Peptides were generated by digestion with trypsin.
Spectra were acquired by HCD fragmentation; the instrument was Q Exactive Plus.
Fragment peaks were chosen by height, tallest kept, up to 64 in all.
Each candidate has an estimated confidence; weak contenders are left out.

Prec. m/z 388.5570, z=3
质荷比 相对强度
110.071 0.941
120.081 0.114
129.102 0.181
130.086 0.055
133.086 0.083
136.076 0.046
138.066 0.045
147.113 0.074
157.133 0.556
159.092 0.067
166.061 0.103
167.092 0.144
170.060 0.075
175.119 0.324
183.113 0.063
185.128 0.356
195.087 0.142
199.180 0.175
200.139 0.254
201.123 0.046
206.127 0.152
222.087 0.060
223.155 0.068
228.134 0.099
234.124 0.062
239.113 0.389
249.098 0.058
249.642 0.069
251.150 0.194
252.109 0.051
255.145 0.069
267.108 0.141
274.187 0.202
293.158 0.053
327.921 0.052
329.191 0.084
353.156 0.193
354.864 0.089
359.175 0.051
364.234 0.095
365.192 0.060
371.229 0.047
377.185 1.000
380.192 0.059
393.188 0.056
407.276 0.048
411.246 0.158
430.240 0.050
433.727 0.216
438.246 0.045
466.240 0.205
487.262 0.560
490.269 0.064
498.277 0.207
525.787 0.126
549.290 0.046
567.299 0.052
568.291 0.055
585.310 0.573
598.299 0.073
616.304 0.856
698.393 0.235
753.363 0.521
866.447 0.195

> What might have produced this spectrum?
{"LALLHEGTGPR": "99%"}

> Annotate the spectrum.
y1 = 175.119; y3 = 329.191; y4 = 430.240; y5 = 487.262; y6 = 616.304; y7 = 753.363; y7++ = 377.185; y8 = 866.447; y8++ = 433.727; y9++ = 490.269; y10++ = 525.787; b2 = 185.128; y2-NH3 = 255.145; y6-H2O = 598.299; a2 = 157.133; int LH-CO = 223.155; int HE-CO = 239.113; int HE-H2O = 249.098; int LH = 251.150; int HE = 267.108; int LLH = 364.234; int LHE = 380.192; immonium H = 110.071

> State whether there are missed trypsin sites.
No.

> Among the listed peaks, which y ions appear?
y1, y3, y4, y5, y6, y7, y8, y9 and y10.

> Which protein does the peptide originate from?
Structural maintenance of chromosomes protein 3 (SMC3, Q9UQE7), residues 62 to 72.